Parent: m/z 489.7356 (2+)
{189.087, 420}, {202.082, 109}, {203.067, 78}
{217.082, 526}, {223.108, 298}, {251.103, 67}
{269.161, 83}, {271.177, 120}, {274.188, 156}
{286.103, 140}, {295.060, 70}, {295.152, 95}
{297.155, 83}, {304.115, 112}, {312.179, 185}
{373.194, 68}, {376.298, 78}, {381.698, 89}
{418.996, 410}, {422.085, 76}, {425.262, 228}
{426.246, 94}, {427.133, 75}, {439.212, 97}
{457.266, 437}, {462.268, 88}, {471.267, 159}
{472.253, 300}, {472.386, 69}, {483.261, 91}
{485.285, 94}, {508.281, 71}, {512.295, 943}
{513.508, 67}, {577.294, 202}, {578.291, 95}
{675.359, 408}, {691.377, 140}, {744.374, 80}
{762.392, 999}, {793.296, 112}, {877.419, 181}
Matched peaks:
312.179 y2 +HR
425.262 y3 +L
512.295 y4 +S
675.359 y5 +Y
762.392 y6 +S
381.698 y6^2
877.419 y7 +D
439.212 y7^2
217.082 b2 +TD
304.115 b3 +S
295.152 y2-NH3
744.374 y6-H2O
286.103 b3-H2O
189.087 a2
203.067 internal-DS
223.108 internal-SY-CO
251.103 internal-SY
Candidate: TDSYSLHR
Chance of being right: 99%
Molecular formula: C41H63N13O15
Error: -0.0 ppm
Bond coverage: 6 of 7
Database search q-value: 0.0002
Species: Chlorobaculum tepidum
Termini: one end was not made by the enzyme

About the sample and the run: Sample: Chlorobaculum tepidum TLS. Conditions of this sample: material: whole cell lysate; time: 40 hours post incubation. The sample was digested using trypsin. MS/MS fragmentation: HCD.